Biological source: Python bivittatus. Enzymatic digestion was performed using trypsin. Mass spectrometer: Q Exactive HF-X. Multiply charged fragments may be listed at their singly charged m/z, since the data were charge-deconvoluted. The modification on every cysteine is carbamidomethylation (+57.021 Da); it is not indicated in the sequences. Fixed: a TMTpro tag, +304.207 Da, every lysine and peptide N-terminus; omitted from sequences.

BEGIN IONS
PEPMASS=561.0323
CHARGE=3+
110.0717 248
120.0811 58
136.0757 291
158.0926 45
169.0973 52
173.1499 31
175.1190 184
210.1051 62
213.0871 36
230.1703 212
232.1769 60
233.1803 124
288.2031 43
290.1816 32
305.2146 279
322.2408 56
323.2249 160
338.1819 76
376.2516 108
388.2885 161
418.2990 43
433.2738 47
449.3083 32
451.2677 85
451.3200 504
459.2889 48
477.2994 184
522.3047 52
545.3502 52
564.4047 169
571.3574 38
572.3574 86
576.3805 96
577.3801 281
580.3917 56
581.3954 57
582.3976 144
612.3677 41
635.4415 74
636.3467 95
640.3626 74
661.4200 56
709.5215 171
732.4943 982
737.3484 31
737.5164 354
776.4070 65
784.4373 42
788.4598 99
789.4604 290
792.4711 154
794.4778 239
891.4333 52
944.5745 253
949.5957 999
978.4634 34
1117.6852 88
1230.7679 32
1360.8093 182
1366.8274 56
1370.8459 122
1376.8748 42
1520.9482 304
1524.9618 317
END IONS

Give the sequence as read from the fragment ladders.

The precursor's neutral mass is 1680.075 Da, given m/z 561.0323 and charge 3+.

Reading from the C-terminal end, the y series starts at water plus a proton (19.018):
y1 451.3200: +432.3022 = K(+304.21)
y2 564.4047: +113.0847 = L/I
y3 635.4415: +71.0368 = A
y4 732.4943: +97.0528 = P
y6 944.5745: +212.0802 = a gap, perhaps D + P
Subtracting the last y ion from MH+: 736.51 = K(+304.21) with the terminal +304.21

b series, N-terminal residue first, counted from a proton (1.007):
b1 737.5164: +736.5091 = K(+304.21) with the terminal +304.21
b3 949.5957: +212.0793 = a gap, perhaps D + P
b5 1117.6852: +168.0895 = a gap, perhaps A + P
b6 1230.7679: +113.0827 = L/I
Last b ion to whole peptide (MH+, less water): 432.30 = K(+304.21)

Reading, N- to C-terminus: K[gap 212.0793]PALK (unresolved stretches are given as masses). Read L as L or I.

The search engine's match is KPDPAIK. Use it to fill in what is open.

PD accounts for the 212.0793 gap (calc. 212.080).
Calculated mass 1680.076 Da; observed 1680.075 Da.

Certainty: almost certain, 99%
Ion assignments:
m/z 451.3200: y1
m/z 564.4047: y2
m/z 635.4415: y3
m/z 732.4943: y4
m/z 944.5745: y6
m/z 737.5164: b1
m/z 949.5957: b3
m/z 1117.6852: b5
m/z 1230.7679: b6
m/z 709.5215: a1
m/z 305.2146: intact tag